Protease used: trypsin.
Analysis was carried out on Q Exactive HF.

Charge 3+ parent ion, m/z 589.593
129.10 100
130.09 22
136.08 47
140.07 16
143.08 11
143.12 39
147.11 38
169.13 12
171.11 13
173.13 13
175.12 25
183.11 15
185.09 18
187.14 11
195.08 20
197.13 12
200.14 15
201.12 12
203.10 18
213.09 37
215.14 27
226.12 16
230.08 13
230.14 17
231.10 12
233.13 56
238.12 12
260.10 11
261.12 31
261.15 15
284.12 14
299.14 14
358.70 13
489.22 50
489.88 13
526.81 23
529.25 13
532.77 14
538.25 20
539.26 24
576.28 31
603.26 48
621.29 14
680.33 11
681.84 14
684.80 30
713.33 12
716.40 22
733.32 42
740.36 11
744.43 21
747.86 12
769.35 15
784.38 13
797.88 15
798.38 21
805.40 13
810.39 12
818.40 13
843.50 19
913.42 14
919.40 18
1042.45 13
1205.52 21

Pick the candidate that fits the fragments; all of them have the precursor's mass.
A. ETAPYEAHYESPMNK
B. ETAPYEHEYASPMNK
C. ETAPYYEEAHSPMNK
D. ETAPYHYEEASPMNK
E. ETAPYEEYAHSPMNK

C fits best.

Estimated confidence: almost certain
Matched peaks: y(1) 147.11; y(2) 261.15; y(5) 576.28; y(6) 713.33; y(7) 784.38; y(8) 913.42; y(9) 1042.45; y(10) 1205.52; y(10)++ 603.26; y(11)++ 684.80; y(12)++ 733.32; y(12)+++ 489.22; b(2) 231.10; y(1)-H2O 129.10; y(1)-NH3 130.09; b(2)-H2O 213.09; b(3)-H2O 284.12; a(2) 203.10; imm(Y) 136.08